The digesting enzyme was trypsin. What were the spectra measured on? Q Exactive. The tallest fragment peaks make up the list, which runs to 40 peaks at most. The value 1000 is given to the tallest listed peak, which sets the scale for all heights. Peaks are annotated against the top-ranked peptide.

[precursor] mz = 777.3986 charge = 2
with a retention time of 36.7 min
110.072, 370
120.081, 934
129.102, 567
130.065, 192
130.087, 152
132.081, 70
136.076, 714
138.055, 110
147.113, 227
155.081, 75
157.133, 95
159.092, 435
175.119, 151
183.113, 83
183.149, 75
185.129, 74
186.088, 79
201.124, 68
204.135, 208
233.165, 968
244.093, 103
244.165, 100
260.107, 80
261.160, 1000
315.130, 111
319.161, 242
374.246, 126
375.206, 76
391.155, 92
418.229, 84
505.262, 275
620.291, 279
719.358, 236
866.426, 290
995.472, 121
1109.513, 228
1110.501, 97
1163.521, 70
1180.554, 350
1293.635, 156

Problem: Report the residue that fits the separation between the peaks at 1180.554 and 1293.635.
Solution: The spacing of 113.081 matches leucine or isoleucine (L/I), whose residue mass is 113.084.

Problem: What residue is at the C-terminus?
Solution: The residue is lysine (K).

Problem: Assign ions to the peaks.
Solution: 147.11 y1, 204.14 y2, 319.16 y3, 418.23 y4, 505.26 y5, 620.29 y6, 719.36 y7, 866.43 y8, 995.47 y9, 1109.51 y10, 1180.55 y11, 1293.64 y12, 261.16 b2, 374.25 b3, 129.10 y1-H2O, 130.09 y1-NH3, 1163.52 y11-NH3, 233.17 a2, 157.13 IA-CO internal, 185.13 IA internal, 186.09 AN internal, 244.09 NE internal, 315.13 ANE internal, 120.08 Imm-F

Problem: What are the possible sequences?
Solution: LFIANEFVDSVN(deam)GK, 0.99

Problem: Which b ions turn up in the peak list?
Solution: b2 and b3.